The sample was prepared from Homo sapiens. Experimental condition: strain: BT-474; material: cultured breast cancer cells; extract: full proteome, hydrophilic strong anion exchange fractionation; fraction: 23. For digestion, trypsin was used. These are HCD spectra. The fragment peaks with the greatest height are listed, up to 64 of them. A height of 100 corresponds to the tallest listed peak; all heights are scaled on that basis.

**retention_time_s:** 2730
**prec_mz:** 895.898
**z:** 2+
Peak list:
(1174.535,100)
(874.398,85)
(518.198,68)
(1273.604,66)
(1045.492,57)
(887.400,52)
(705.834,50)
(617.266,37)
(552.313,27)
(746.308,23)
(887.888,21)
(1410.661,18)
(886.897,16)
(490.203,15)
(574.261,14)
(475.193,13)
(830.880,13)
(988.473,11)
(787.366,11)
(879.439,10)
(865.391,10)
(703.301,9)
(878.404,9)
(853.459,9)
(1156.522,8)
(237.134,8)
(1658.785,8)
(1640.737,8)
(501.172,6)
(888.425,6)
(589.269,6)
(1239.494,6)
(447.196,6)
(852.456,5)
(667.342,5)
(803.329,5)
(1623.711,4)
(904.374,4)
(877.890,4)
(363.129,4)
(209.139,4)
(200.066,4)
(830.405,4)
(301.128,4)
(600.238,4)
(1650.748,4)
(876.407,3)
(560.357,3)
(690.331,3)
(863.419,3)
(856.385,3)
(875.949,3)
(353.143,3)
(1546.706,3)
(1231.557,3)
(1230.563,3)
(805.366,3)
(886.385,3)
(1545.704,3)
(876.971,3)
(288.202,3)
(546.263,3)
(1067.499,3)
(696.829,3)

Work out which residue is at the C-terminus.
That is arginine (R).

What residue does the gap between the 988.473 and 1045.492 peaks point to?
The spacing comes out at 57.019. That corresponds to glycine (G), residue mass 57.021.

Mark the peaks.
y(2)	288.202
y(4)	552.313
y(5)	667.342
y(6)	830.405
y(8)	988.473
y(9)	1045.492
y(10)	1174.535
y(11)	1273.604
y(12)	1410.661
y(12)^2	705.834
y(13)^2	787.366
y(14)^2	830.880
b(4)	518.198
b(5)	617.266
b(6)	746.308
b(7)	803.329
b(8)	904.374
b(11)	1239.494
y(10)-H2O	1156.522
y(12)-H2O^2	696.829
b(2)-H2O	200.066
b(3)-H2O	363.129
a(3)	353.143
a(4)	490.203
a(5)	589.269
precursor-H2O^2	886.897
internal-HV-CO	209.139
internal-HV	237.134
internal-YH	301.128

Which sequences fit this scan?
1) [Carbamyl]-SSYHVEGTGYDTYLR | 99%